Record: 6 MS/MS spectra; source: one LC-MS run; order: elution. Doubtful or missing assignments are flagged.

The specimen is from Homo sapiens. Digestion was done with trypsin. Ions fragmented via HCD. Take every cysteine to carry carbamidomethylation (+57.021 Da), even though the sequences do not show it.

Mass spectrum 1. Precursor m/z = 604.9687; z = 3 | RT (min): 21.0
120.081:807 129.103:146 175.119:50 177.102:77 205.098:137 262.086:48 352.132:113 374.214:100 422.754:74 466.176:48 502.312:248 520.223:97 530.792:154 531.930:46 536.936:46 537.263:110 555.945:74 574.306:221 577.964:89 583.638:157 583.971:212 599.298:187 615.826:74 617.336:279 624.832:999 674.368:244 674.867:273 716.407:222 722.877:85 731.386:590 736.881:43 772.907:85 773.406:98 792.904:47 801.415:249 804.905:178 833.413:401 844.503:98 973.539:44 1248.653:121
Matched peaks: immonium F at 120.081, y1 at 175.119, a2 at 177.102, b2 at 205.098, M[Oxidation]N internal at 262.086, b3 at 352.132, y3 at 374.214, y7++ at 422.754, b4 at 466.176, y4 at 502.312, y9++ at 530.792, y14+++ at 536.936, y15+++ at 555.945, y10++ at 574.306, parent-CH4SO+++ at 583.638, parent-CH4SO+++ M+1 at 583.971, parent-NH3+++ at 599.298, y11-H2O++ at 615.826, y5 at 617.336, y11++ at 624.832, y12++ at 674.368, y12++ M+1 at 674.867, y6 at 716.407, y13-NH3++ at 722.877, y13++ at 731.386, y14-CH4SO++ at 772.907, y14-CH4SO++ M+1 at 773.406, y15-CH4SO++ at 801.415, y14++ at 804.905, y15++ at 833.413, y7 at 844.503, y8 at 973.539, y11 at 1248.653
Best candidate: FGM[Oxidation]NVTSSEKVDKAQR
Reliability: 99%
Also possible: none close

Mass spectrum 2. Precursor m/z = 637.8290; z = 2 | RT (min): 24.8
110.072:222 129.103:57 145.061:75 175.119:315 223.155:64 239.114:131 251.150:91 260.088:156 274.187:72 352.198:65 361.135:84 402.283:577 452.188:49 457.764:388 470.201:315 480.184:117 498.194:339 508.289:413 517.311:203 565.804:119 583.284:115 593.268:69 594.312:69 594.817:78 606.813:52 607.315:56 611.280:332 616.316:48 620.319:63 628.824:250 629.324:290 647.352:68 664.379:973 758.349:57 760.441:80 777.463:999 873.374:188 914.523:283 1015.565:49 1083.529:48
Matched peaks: immonium H at 110.072, b2 at 145.061, y1 at 175.119, HL-CO internal at 223.155, TH internal at 239.114, HL internal at 251.150, b3 at 260.088, y2 at 274.187, THL internal at 352.198, b4 at 361.135, y3 at 402.283, y7++ at 457.764, a5 at 470.201, b5-H2O at 480.184, b5 at 498.194, y8++ at 508.289, y4 at 517.311, y9++ at 565.804, a6 at 583.284, b6-H2O at 593.268, y10++ at 594.312, y10++ M+1 at 594.817, b6 at 611.280, parent-H2O++ at 628.824, parent-H2O++ M+1 at 629.324, y5-NH3 at 647.352, y5 at 664.379, b7 at 758.349, y6-NH3 at 760.441, y6 at 777.463, b8 at 873.374, y7 at 914.523, y8 at 1015.565
Best candidate: SGDTHLFDKVR
Reliability: 99%
Also possible: none close

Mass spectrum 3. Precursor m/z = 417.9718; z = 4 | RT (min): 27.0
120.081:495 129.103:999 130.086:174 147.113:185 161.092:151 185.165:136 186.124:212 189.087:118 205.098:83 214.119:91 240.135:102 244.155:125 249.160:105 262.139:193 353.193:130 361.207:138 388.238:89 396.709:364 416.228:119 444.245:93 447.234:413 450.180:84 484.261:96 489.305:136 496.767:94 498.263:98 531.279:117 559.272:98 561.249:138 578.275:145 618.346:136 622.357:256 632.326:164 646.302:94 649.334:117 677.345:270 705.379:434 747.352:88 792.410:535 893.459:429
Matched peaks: immonium F at 120.081, y1-H2O at 129.103, y1-NH3 at 130.086, y1 at 147.113, TS-CO internal at 161.092, NV-CO internal at 186.124, TS internal at 189.087, FG internal at 205.098, NV internal at 214.119, y2 at 262.139, y6++ at 353.193, y3 at 361.207, y7++ at 396.709, SEKV internal at 444.245, y8++ at 447.234, FGMN internal at 450.180, y4 at 489.305, y9++ at 496.767, y5 at 618.346, b6 at 677.345, y6 at 705.379, y7 at 792.410, y8 at 893.459
Best candidate: VKFGMNVTSSEKVDK
Reliability: 99%
Also possible: none close

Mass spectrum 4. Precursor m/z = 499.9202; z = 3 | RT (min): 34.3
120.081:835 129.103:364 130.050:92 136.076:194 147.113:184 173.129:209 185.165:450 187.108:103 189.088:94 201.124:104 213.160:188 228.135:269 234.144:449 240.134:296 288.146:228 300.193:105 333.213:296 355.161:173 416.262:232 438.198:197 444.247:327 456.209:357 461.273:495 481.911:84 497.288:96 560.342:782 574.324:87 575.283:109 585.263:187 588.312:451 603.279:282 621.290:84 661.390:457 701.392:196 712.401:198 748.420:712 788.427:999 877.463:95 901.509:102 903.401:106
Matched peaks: immonium F at 120.081, y1-H2O at 129.103, y1 at 147.113, TV-CO internal at 173.129, VS internal at 187.108, ST internal at 189.088, TV internal at 201.124, VQ internal at 228.135, y2 at 234.144, b2-H2O at 240.134, y3 at 333.213, b3-H2O at 355.161, y4-NH3 at 444.247, b4-H2O at 456.209, y4 at 461.273, y5 at 560.342, b5-H2O at 603.279, b5 at 621.290, y6 at 661.390, y7 at 748.420, y8 at 877.463
Best candidate: EKDTFESTVQVSK
Reliability: 99%
Also possible: none close

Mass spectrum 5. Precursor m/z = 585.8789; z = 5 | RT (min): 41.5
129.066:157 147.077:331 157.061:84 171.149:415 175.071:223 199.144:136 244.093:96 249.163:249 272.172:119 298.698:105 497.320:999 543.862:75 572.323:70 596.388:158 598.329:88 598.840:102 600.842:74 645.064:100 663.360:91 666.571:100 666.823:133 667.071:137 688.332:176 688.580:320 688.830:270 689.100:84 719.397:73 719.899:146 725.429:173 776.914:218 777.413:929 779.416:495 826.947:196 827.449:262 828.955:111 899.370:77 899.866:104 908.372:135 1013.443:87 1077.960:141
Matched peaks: a2 at 147.077, b2-H2O at 157.061, b2 at 175.071, b3-H2O at 244.093, y4++ at 249.163, y2 at 272.172, y5++ at 298.698, y4 at 497.320, y5 at 596.388, y6 at 725.429, b17-H2O++ at 899.370, b17-NH3++ at 899.866, b17++ at 908.372
Best candidate: SSSSSSSNHSDNFFRMGSSPLEVPKPR selected as M+1
Reliability: 60%
Also possible: none close

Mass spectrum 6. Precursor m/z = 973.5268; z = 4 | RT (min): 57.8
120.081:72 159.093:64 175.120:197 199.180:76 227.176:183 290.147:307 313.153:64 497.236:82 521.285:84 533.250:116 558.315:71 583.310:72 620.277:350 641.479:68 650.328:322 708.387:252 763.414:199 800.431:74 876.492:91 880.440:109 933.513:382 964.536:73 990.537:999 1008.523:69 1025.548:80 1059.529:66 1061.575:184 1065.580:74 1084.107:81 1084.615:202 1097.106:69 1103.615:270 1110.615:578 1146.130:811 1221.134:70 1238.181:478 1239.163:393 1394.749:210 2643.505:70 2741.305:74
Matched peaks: immonium F at 120.081, y1 at 175.120, LL-CO internal at 199.180, LL internal at 227.176, PSGA internal at 313.153, PSPSGA internal at 497.236, y4 at 521.285, b10++ at 558.315, y5 at 650.328, y14++ at 708.387, y6 at 763.414, y16++ at 800.431, y7 at 876.492, y8 at 933.513, y9 at 990.537, y22++ at 1084.107, y22++ M+1 at 1084.615, y10 at 1103.615, b21++ at 1110.615, b22++ at 1146.130, b24++ at 1238.181
Best candidate: LQEVRSAFLAAYSSTVGLRAVAPSPSGAIGGLLEQFAR selected as M+1
Reliability: 90%
Also possible: none close